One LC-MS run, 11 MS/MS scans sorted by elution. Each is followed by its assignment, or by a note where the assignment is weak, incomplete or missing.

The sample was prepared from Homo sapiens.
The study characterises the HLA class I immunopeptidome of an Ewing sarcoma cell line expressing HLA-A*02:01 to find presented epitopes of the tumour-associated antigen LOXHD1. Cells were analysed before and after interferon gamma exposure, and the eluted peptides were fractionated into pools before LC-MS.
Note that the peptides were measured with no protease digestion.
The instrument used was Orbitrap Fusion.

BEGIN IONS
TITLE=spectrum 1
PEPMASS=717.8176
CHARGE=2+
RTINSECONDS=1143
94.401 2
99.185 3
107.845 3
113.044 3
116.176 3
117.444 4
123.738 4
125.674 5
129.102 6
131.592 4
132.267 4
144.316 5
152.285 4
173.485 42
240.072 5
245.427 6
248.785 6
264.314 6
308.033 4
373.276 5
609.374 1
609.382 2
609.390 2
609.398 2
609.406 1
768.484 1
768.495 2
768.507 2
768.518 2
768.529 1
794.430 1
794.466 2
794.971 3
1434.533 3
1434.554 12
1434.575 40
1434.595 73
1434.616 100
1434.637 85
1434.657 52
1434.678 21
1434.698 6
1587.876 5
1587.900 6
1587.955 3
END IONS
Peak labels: no assignments
Proposed peptide: no peptide assigned
Neutral mass: 1433.621 Da

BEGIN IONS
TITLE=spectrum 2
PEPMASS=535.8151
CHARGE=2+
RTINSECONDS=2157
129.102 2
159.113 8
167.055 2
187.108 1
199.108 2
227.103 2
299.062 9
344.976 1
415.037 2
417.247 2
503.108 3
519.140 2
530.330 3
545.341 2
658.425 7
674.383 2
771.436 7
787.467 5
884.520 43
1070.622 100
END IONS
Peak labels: precursor 1070.622, y7 884.520, a2 159.113, y5 658.425, y6 787.467, y4 530.330, y3 417.247, b2 187.108
Proposed peptide: SVPEKIERI (0.98)
Precursor error: +2.3 ppm
Species: Homo sapiens
Neutral mass: 1069.616 Da

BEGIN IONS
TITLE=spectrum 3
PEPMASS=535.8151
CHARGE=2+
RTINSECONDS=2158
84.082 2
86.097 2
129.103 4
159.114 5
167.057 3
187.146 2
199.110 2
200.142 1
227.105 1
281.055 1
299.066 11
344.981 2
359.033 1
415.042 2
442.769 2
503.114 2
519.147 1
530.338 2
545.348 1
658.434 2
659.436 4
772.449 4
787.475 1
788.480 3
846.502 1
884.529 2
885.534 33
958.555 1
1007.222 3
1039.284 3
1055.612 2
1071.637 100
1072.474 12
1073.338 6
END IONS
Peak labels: a2 159.114, L/I immonium 86.097, y7(2+) 442.769, K-NH3 immonium 84.082, y7 884.529, y4 530.338, y5 658.434, y6 787.475
Proposed peptide: SVPEKIERI (0.85); or none of these (0.15)
Precursor error: +2.3 ppm
Species: Homo sapiens
Neutral mass: 1069.616 Da

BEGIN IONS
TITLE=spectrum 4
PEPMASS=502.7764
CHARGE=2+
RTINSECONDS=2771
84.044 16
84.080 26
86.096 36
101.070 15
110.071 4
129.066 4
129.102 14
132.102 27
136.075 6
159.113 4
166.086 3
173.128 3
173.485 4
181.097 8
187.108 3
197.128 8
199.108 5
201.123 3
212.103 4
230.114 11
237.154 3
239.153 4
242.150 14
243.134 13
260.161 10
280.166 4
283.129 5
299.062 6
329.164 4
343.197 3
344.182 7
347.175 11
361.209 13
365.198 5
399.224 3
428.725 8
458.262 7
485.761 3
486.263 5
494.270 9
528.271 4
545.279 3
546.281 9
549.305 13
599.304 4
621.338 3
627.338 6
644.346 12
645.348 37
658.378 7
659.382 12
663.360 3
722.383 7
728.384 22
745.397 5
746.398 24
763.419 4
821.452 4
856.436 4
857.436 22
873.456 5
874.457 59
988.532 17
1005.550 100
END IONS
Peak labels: L/I immonium 86.096, y1 132.102, K-NH3 immonium 84.080, Q-NH3 immonium 84.044, Q immonium 101.070, y2-H2O 242.150, y2-NH3 243.134, y3 361.209, b6 644.346, b3 347.175, y2 260.161, precursor-NH3(2+) 494.270, y3-NH3 344.182, y6 658.378, b8 873.456, b2-NH3 199.108, b7 745.397, b8-NH3 856.436, b3-H2O 329.164, y3-H2O 343.197, b5 545.279, internal PTVT 399.224
Proposed peptide: KSMPTVTQI (0.99)
Precursor error: +1.0 ppm
Species: Homo sapiens
Neutral mass: 1003.538 Da

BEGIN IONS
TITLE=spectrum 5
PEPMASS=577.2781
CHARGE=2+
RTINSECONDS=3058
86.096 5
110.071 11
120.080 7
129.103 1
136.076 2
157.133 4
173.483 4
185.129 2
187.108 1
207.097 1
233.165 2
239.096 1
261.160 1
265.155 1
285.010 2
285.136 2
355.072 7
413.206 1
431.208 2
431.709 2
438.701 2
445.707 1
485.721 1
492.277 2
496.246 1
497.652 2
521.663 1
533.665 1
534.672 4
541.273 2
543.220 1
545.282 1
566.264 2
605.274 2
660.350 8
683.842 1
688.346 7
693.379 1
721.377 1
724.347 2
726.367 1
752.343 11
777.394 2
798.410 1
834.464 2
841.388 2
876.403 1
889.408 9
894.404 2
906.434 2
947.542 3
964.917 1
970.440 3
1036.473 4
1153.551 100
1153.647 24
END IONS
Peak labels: precursor 1153.551, b6 752.343, H immonium 110.071, b7 889.408, F immonium 120.080, b6-CH4SO 688.346, b8 1036.473, a6 724.347, b5 605.274, b5-CH4SO 541.273, y2 265.155, precursor-CH4SO(2+) 545.282
Proposed peptide: RTM(ox)EAFHFV (0.98)
Precursor error: +2.6 ppm
Species: Homo sapiens
Neutral mass: 1152.542 Da

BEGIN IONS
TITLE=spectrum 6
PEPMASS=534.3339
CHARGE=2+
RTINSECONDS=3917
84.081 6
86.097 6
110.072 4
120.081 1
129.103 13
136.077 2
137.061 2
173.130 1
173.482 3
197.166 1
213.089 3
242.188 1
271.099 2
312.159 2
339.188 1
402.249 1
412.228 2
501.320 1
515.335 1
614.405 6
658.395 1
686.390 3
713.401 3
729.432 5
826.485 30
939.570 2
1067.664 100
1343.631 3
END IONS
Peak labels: precursor 1067.664, y7 826.485, K-NH3 immonium 84.081, y5 614.405, L/I immonium 86.097, y6 729.432, y8 939.570, internal PDV 312.159, y4 515.335, b2 242.188, y3 402.249
Proposed peptide: KLPDVLNRL (0.99)
Precursor error: +3.2 ppm
Species: Homo sapiens
Neutral mass: 1066.653 Da

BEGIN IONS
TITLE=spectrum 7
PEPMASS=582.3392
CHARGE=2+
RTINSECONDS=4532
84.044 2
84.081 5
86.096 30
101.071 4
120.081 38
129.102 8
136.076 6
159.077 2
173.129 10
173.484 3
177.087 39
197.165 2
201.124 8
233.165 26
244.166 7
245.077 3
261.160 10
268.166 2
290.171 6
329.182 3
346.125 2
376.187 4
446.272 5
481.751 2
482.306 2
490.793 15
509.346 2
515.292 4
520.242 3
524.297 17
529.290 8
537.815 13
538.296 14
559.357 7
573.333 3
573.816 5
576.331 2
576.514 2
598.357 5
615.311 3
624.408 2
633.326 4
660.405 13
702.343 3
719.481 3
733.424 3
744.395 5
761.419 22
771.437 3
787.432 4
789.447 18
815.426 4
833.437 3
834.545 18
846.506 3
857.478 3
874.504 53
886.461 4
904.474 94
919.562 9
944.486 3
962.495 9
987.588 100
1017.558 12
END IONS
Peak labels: b8 987.588, y8-H2O 904.474, b7 874.504, y2 177.087, L/I immonium 86.096, b6 761.419, b9(2+) 537.815, y9-H2O 1017.558, internal IS-CO 173.129, internal IS 201.124, Y immonium 136.076, y3 290.171, b6-NH3 744.395, b5 598.357, K-NH3 immonium 84.081, a6 733.424, a7 846.506, internal LENY 520.242, precursor-H2O(2+) 573.333, b7-NH3 857.478, y2-H2O 159.077, E-H2O immonium 84.044
Proposed peptide: KLLENYLISA (0.95)
Precursor error: +3.5 ppm
Species: Homo sapiens
Neutral mass: 1162.664 Da
Probably mixed in: FLDETLRSLA, 2+, precursor 582.82. Ions: b2 261.160, b3 376.187, y4 446.272, y5 559.357, y6 660.405, y7 789.447, b8 962.495

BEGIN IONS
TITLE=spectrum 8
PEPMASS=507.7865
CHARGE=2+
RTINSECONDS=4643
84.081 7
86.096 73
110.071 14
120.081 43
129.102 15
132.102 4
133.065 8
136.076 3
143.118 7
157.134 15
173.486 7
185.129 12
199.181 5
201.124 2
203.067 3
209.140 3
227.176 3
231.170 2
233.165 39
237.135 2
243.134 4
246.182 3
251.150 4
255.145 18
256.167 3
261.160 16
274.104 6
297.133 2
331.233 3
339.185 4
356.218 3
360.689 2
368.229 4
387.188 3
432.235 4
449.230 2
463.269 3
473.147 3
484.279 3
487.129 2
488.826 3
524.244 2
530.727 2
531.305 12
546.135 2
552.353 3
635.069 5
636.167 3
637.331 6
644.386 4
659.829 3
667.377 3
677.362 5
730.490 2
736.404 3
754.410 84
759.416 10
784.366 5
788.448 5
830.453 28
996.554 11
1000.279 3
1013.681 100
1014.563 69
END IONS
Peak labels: y7 754.410, L/I immonium 86.096, precursor 1014.563, F immonium 120.081, a2 233.165, y2 255.145, b2 261.160, H immonium 110.071, internal SDA 274.104, internal II-CO 199.181, y3 368.229, internal IH 251.150, internal SD 203.067, y6 667.377, y5 552.353, y7-H2O 736.404, internal ISDA 387.188, internal II 227.176, internal IS 201.124, y2-H2O 237.135
Proposed peptide: FISDAIIHV (0.95)
Precursor error: +3.8 ppm
Species: Equus caballus
Neutral mass: 1013.558 Da
Probably mixed in: ALADIVWRA, 2+, precursor 507.79. Ions: b2 185.129, b3 256.167, y3 432.235, b5 484.279, y4 531.305, y5 644.386, y6 759.416, y7 830.453

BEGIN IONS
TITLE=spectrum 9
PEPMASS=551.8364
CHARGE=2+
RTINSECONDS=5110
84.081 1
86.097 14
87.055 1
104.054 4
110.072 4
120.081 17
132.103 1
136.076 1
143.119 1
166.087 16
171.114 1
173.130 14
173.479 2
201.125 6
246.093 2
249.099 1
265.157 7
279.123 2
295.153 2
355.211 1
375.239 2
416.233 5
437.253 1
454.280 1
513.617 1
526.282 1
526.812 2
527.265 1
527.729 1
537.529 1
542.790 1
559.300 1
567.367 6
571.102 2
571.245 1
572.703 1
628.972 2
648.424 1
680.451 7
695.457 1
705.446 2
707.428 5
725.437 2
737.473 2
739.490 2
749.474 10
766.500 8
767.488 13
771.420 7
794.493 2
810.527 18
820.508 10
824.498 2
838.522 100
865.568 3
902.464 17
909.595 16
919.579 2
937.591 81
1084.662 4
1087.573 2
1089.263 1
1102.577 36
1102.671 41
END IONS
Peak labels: b8 838.522, b9 937.591, precursor 1102.671, a8 810.527, F immonium 120.081, a9 909.595, y1 166.087, internal LS-CO 173.130, L/I immonium 86.097, b7 767.488, b8-H2O 820.508, b7-H2O 749.474, b6 680.451, y2 265.157, internal LS 201.125, b5 567.367, b9-H2O 919.579, a7 739.490, b7-H2O(2+) 375.239, b4-NH3 437.253, b3 355.211, a2 171.114, b4 454.280
Proposed peptide: TPRVLLSAVF (0.98)
Precursor error: +3.3 ppm
Species: Homo sapiens
Neutral mass: 1101.658 Da

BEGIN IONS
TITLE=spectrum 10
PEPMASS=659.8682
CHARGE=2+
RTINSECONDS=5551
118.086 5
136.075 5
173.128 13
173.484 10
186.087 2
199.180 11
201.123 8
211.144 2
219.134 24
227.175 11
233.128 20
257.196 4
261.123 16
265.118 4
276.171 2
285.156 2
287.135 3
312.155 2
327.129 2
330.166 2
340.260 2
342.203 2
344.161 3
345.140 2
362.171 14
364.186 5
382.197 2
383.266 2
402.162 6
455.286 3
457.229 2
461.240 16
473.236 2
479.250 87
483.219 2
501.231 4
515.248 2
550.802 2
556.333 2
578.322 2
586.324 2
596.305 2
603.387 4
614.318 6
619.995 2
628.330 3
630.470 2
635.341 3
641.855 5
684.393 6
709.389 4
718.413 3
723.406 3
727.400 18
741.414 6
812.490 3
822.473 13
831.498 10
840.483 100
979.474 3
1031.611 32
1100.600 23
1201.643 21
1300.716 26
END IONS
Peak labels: b8 840.483, y4 479.250, y2 219.134, b10 1100.600, b11 1201.643, internal PY-CO 233.128, internal PY 261.123, y4-H2O 461.240, internal PYT 362.171, b8-H2O 822.473, a2 199.180, b2 227.175, y2-H2O 201.123, b6 684.393, internal DTQG 402.162, b7 741.414, y1 118.086, y3-H2O 364.186, Y immonium 136.075, internal YT 265.118, a8 812.490, b4 455.286, y6 635.341, y9 979.474, internal TQG 287.135, internal PYT-H2O 344.161, b7-H2O 723.406, internal DTQ 345.140, b5 556.333, b3 340.260, internal IDT-H2O 312.155, internal IDT 330.166, y3 382.197, internal QGV 285.156, internal QG 186.087, internal DTQ-H2O 327.129, y5 578.322, internal LID 342.203
Proposed peptide: LLIDTQGVPYTV (0.99)
Precursor error: +2.9 ppm
Species: Homo sapiens
Neutral mass: 1317.722 Da

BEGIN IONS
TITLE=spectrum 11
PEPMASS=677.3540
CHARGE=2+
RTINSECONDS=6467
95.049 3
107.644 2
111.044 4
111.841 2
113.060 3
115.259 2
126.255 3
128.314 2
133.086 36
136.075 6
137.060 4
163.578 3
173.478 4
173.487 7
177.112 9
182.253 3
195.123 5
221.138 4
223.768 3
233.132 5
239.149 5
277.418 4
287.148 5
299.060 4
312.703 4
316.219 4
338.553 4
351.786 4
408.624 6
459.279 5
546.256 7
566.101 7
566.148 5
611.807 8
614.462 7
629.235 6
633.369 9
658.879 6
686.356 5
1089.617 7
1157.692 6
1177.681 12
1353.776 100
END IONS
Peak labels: no assignments
Proposed peptide: no confident match
Neutral mass: 1352.693 Da